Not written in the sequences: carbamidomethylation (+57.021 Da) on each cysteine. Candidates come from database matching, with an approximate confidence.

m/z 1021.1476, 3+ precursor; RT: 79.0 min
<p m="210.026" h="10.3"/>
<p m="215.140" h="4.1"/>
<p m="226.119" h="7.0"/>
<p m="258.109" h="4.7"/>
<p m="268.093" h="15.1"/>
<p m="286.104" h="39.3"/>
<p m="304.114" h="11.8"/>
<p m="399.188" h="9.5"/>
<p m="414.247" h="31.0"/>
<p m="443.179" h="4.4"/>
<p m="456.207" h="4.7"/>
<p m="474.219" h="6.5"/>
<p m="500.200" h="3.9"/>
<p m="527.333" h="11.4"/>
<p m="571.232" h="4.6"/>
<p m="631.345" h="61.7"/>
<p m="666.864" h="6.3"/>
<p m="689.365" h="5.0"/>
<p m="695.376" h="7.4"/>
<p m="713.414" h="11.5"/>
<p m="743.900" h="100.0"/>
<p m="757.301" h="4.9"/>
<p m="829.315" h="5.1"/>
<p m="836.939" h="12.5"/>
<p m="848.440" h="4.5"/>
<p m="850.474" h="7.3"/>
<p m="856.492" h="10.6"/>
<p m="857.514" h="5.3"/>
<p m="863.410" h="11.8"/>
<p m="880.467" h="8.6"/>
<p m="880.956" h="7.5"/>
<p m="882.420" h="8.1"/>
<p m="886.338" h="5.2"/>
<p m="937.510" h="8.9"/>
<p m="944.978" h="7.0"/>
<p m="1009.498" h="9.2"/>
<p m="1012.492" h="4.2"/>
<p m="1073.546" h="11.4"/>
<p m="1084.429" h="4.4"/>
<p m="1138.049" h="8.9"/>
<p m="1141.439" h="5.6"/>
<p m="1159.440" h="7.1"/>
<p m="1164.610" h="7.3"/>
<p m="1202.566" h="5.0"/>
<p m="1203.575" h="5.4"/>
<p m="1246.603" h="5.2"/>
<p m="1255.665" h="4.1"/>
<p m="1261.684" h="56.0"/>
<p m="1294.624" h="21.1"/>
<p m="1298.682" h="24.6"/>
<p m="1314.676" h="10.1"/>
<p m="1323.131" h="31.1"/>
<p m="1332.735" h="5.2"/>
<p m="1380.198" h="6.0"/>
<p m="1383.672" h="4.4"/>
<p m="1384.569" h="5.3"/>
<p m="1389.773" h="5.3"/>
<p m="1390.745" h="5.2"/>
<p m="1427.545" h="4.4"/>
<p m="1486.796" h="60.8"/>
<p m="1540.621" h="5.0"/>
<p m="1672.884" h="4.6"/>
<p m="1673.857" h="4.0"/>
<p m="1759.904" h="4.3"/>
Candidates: {"N[Deamidated]STLGPSEEQEESWPGAPGGLSHWLPAAR": "99%"}
Modified residues: deamidation on N1; Calculated monoisotopic mass: 3060.4213 Da; Precursor error: -0.1 ppm; Intensity explained: 74%; Backbone bonds with an ion: 20 of 28; Species: Homo sapiens; Measured neutral mass: 3060.421 Da
Fragment assignments: int TL at 215.140 | int PGA at 226.119 | int EQ at 258.109 | b3-H2O at 286.104 | b3 at 304.114 | b4-H2O at 399.188 | y4 at 414.247 | int PSEE at 443.179 | b5-H2O at 456.207 | b5 at 474.219 | y5 at 527.333 | y12^2 at 631.345 | y13^2 at 666.864 | y14^2 at 695.376 | y6 at 713.414 | y15^2 at 743.900 | y16^2 at 836.939 | y7 at 850.474 | y17^2 at 880.467 | y8 at 937.510 | y18^2 at 944.978 | y19^2 at 1009.498 | y20^2 at 1073.546 | y21^2 at 1138.049 | y11 at 1164.610 | y22^2 at 1202.566 | y12 at 1261.684 | y24^2 at 1294.624 | y25^2 at 1323.131 | y13 at 1332.735 | y15 at 1486.796 | y16 at 1672.884 | y17 at 1759.904

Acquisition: Sample from Homo sapiens. Ion dissociation was performed by HCD.